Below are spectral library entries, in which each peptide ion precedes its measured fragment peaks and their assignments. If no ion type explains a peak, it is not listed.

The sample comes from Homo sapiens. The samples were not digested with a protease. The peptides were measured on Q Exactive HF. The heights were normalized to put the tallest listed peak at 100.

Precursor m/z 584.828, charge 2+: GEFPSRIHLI
110.072 / 4 "H immonium"
120.081 / 30 "F immonium"
132.102 / 3 "y1+"
159.077 / 5 "a2+"
187.072 / 11 "b2+"
245.187 / 7 "y2+"
334.141 / 3 "b3+"
382.246 / 4 "y3+"
591.338 / 3 "int(PSRIH)"
674.329 / 4 "b6+"
738.464 / 3 "y6+"
759.417 / 3 "a7+"
787.412 / 8 "b7+"
835.518 / 100 "y7+"
896.477 / 35 "a8+"
924.472 / 79 "b8+"
982.587 / 49 "y8+"
1009.560 / 14 "a9+"
1037.555 / 33 "b9+"
1168.651 / 79 "precursor+"
Posterior probability: 99%

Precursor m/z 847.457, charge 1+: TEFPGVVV
120.081 / 4 "F immonium"
155.082 / 2 "int(PG)"
231.098 / 5 "b2+"
254.151 / 15 "int(PGV)"
302.151 / 2 "int(FPG)"
353.220 / 24 "int(PGVV)"
378.167 / 6 "b3+"
401.220 / 6 "int(FPGV)"
470.299 / 100 "y5+"
475.221 / 2 "b4+"
532.242 / 6 "b5+"
603.316 / 14 "a6+"
613.300 / 12 "b6-H2O+"
617.368 / 32 "y6+"
631.311 / 48 "b6+"
702.385 / 7 "a7+"
712.369 / 8 "b7-H2O+"
730.380 / 31 "b7+"
829.448 / 5 "precursor-H2O+"
Posterior probability: 99%

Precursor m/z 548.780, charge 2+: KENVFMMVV
104.053 / 11 "M immonium"
118.087 / 11 "y1+"
120.081 / 7 "F immonium"
203.122 / 3 "int(MV-CO)"
217.155 / 12 "y2+"
231.117 / 2 "int(MV)"
361.189 / 2 "int(NVF)"
410.158 / 2 "int(FMM)"
443.263 / 2 "a4+"
471.258 / 5 "b4+"
492.229 / 3 "int(NVFM)"
618.327 / 22 "b5+"
721.374 / 3 "a6+"
732.342 / 3 "b6-NH3+"
749.368 / 71 "b6+"
852.414 / 7 "a7+"
862.397 / 2 "b7-H2O+"
863.383 / 5 "b7-NH3+"
880.409 / 100 "b7+"
951.481 / 4 "a8+"
962.452 / 2 "b8-NH3+"
979.477 / 25 "b8+"
Posterior probability: 99%